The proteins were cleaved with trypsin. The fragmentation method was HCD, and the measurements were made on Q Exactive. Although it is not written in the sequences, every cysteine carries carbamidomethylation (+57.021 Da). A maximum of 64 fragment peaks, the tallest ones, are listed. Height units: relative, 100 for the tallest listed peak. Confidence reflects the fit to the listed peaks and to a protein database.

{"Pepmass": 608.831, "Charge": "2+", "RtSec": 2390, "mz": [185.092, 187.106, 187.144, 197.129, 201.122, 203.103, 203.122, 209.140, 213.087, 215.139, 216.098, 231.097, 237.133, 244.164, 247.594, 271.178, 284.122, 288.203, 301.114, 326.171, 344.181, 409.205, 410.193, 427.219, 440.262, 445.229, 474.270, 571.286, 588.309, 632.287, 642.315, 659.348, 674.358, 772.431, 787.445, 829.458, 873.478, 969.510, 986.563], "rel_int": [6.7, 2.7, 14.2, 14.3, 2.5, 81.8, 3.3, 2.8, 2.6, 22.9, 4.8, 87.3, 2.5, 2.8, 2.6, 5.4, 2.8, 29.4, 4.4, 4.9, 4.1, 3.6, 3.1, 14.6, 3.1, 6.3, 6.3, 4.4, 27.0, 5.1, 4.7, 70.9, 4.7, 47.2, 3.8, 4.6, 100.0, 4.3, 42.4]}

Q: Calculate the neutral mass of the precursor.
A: Using (m/z − 1.00728) × 2, the mass is 1215.647 Da.

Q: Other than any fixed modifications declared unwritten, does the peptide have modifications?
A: The answer is no.

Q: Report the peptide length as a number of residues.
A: The peptide is 11 residues long.

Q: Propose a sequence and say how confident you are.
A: {"TEITLANGEIR": "99%"}

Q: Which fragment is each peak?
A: 873.478 -> y8, 231.097 -> b2, 203.103 -> a2, 659.348 -> y6, 772.431 -> y7, 986.563 -> y9, 288.203 -> y2, 588.309 -> y5, 215.139 -> internal IT, 427.219 -> b4-H2O, 197.129 -> internal IT-H2O, 187.144 -> internal IT-CO, 445.229 -> b4, 474.270 -> y4, 271.178 -> y2-NH3, 326.171 -> b3-H2O, 642.315 -> y6-NH3, 301.114 -> internal NGE, 571.286 -> y5-NH3, 344.181 -> b3, 213.087 -> b2-H2O

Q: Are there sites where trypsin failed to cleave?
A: It has none.

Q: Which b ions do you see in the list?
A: b2, b3 and b4.

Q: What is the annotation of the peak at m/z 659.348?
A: Peak m/z 659.348 -> y6: the last 6 residues (ANGEIR), charge 1+.

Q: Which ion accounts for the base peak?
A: For m/z 873.478, the assignment is y8: the last 8 residues (TLANGEIR), charge 1+.